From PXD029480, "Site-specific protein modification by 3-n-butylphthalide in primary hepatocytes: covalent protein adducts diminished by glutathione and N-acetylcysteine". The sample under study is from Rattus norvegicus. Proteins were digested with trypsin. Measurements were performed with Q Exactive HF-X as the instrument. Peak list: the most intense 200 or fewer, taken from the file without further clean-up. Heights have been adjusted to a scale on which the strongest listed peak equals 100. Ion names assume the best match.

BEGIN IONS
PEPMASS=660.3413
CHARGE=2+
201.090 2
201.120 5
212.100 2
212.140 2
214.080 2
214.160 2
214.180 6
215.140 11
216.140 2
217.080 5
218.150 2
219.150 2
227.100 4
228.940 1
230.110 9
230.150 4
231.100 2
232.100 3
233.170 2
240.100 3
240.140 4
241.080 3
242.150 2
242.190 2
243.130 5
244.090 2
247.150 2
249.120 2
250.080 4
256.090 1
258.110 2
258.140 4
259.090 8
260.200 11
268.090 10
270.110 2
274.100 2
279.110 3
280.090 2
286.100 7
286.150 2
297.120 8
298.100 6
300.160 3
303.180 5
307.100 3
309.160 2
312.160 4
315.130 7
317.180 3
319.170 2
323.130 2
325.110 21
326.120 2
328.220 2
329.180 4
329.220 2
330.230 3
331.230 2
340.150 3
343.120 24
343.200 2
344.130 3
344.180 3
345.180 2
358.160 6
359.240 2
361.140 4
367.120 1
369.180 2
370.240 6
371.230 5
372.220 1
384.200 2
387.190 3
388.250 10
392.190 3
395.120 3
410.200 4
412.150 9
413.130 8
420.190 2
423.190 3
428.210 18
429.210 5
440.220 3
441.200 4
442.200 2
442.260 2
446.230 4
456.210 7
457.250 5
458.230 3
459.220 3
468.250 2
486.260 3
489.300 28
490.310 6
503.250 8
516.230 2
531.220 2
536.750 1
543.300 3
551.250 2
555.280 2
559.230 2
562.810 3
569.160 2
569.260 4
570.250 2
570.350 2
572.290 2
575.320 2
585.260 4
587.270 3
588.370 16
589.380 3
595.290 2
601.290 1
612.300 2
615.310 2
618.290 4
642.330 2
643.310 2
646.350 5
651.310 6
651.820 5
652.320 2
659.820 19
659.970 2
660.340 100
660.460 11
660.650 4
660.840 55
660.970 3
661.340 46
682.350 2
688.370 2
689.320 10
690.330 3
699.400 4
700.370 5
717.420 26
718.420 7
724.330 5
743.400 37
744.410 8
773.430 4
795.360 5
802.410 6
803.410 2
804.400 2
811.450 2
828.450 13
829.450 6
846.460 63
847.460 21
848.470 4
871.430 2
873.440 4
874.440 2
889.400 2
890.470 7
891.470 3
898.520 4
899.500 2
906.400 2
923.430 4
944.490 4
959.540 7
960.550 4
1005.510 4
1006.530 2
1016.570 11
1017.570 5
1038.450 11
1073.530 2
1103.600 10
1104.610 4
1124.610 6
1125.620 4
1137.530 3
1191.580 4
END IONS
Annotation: y2 at 260.200, y3 at 388.250, y4 at 489.300, y5 at 588.370, y6 at 717.420, y7 at 846.460, y8 at 959.540, y9 at 1016.570, y10 at 1103.600, b2 at 217.080, b4 at 361.140, y3-NH3 at 371.230, y6-H2O at 699.400, y7-H2O at 828.450, y10-H2O^2 at 543.300, b3-H2O at 286.100, b4-H2O at 343.120, b5-H2O at 456.210, b6-H2O at 585.260, parent-NH3^2 at 651.820, parent^2 at 660.340, internal-EEV-H2O at 340.150, internal-TQL at 343.200, internal-SSGI at 345.180, internal-EEV at 358.160, internal-SGIE at 387.190, internal-EVTQ at 458.230, parent-NH3^2 M+1 at 652.320, parent^2 M+1 at 660.840, parent^2 M+2 at 661.340, y6 M+1 at 718.420, y7-H2O M+1 at 829.450, y7 M+1 at 847.460, y7 M+2 at 848.470, y8 M+1 at 960.550, y9 M+1 at 1017.570, y10 M+1 at 1104.610
Sequences that fit:
1. ESSGIEEVTQLK (confidence 0.99)
PTMs: none
Formula: C55H94N14O23
Theoretical neutral mass: 1318.6616 Da
Matched intensity: 48%
Source protein: Ribosome-binding protein 1 (Rrbp1, F1M853)
Order taken from the database: E1-S2, L11-K12